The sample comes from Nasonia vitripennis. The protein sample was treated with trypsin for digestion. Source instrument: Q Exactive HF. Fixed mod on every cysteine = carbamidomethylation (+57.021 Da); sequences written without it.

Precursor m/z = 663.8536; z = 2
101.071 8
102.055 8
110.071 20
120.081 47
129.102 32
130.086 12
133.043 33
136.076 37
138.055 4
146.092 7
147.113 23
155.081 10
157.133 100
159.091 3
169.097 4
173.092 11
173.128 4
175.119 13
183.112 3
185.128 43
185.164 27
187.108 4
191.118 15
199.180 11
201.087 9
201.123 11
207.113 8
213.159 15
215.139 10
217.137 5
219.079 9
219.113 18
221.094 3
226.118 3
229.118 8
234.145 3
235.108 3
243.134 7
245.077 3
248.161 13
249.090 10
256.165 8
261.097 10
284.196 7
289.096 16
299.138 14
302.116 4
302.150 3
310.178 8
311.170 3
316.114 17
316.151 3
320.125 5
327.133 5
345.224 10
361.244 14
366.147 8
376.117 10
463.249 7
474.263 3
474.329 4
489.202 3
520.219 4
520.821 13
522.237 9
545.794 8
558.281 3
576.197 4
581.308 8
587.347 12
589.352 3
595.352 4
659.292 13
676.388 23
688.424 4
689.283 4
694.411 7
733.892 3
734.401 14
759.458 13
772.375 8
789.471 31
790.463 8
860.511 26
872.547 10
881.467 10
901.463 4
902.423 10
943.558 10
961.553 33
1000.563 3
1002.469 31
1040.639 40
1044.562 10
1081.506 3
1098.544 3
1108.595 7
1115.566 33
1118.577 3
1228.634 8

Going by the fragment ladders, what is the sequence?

With m/z 663.8536 and charge 2+, the precursor has a neutral mass of 1325.693 Da.

Take water plus a proton (19.018) as the start and read the y series from the C-terminus:
y1 147.113: +128.095 = K
y2 248.161: +101.048 = T
y3 361.244: +113.083 = L/I
y4 474.329: +113.085 = L/I
y5 589.352: +115.023 = D
y6 676.388: +87.036 = S
y7 789.471: +113.083 = L/I
y8 860.511: +71.040 = A
y9 961.553: +101.042 = T
y10 1108.595: +147.042 = M(+15.99)
Step from the last y ion to MH+: 218.10 = possibly A + F (order not shown)

b ladder, read from the N-terminal end, beginning with a proton (1.007):
b2 219.113: +218.106 = possibly A + F (order not shown)
b3 366.147: +147.034 = M(+15.99)

Result: <gap 218.106>M(ox)TALSDLLTK, incomplete where a mass is shown. I and L are not distinguished.

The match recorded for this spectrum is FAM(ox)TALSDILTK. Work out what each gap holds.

218.106 Da is FA, whose residues add up to 218.106.
Total: 1325.690 Da calculated, 1325.693 Da from the precursor.

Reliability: near certain, 99%
Identified fragments:
  147.113 y1
  248.161 y2
  361.244 y3
  474.329 y4
  589.352 y5
  676.388 y6
  789.471 y7
  860.511 y8
  961.553 y9
  1108.595 y10
  219.113 b2
  366.147 b3
  129.102 y1-H2O
  130.086 y1-NH3
  545.794 y10-H2O²⁺
  581.308 y11-H2O²⁺
  302.150 b3-CH4SO
  520.219 b5-H2O
  191.118 a2
  302.116 int AM(ox)T-H2O
  316.151 int LSD
  320.125 int AM(ox)T
  120.081 imm F
Likely also present: AIAEDMELLTELHNTCK (3+), giving b2 185.128, b3 256.165, y4 522.237, y5 659.292, y6 772.375, y8 1002.469, y10 1228.634